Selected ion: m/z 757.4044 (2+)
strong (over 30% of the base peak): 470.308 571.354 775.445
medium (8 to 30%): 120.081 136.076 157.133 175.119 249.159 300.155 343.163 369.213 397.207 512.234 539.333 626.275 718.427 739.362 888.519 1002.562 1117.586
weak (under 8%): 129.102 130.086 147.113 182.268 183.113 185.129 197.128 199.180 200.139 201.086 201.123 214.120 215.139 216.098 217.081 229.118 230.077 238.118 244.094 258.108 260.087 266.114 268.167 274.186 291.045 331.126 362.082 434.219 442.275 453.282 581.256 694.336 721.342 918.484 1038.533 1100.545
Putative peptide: (pyro)-QTALDNIGFTPVVR
Match probability: 99%
Modified residues: cyclisation to pyroglutamate on the N-terminus | Mass error: +0.4 ppm | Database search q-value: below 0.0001
Matched peaks: 120.081: imm. F; 157.133: int AL-CO; 175.119: y1; 185.129: int AL; 197.128: int PV; 201.123: int LD-CO; 229.118: int LD; 230.077: int DN; 266.114: b3-H2O; 274.186: y2; 300.155: int ALD; 343.163: int LDN; 369.213: a4; 397.207: b4; 453.282: y4-NH3; 470.308: y4; 512.234: b5; 571.354: y5; 626.275: b6; 718.427: y6; 721.342: b7-H2O; 739.362: b7; 775.445: y7; 888.519: y8; 1002.562: y9; 1117.586: y10

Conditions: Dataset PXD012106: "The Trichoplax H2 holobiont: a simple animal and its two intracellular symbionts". The sample material stems from Trichoplax sp. H2. Experimental condition: material: whole animals. Enzyme used for proteolysis: trypsin. MS instrument: Q Exactive | fragmentation: HCD.